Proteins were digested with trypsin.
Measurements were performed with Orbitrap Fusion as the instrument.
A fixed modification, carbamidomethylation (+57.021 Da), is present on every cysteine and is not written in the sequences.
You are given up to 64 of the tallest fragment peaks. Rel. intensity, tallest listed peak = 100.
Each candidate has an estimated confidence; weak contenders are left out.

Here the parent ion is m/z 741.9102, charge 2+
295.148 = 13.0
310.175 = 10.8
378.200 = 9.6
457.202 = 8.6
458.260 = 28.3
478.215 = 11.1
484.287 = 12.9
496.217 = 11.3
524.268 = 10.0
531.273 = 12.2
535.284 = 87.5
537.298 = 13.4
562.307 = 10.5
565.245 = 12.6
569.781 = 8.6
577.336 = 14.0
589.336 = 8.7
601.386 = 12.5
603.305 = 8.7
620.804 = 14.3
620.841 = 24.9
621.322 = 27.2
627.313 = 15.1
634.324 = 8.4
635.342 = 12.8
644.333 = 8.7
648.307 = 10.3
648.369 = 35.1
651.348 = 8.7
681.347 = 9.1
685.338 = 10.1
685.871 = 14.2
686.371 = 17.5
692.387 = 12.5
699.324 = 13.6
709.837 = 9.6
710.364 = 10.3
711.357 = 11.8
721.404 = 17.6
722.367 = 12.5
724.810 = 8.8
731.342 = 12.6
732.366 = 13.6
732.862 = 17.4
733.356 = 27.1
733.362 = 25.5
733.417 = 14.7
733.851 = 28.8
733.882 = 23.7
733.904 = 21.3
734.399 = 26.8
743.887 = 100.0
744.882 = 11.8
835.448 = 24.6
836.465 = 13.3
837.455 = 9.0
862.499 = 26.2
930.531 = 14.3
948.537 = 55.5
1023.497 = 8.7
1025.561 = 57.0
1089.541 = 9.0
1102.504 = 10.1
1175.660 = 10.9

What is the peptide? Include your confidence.
  ITDKYTIIPQYK (0.99)

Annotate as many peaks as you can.
mz,ion
310.175,y2
378.200,int. YTI
458.260,b4
535.284,y4
577.336,y9++
603.305,b5-H2O
621.322,b5
648.369,y5
722.367,b6
835.448,b7
862.499,y7
930.531,b8-H2O
948.537,b8
1025.561,y8

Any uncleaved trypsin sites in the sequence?
Count: 1. Location: after K4.

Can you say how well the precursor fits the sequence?
The theoretical value, m/z 741.9138, yields a relative error of -4.8 ppm.

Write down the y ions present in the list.
y2, y4, y5, y7, y8 and y9.

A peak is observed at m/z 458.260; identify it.
That peak, m/z 458.260, is b4: the first 4 residues (ITDK), charge 1+.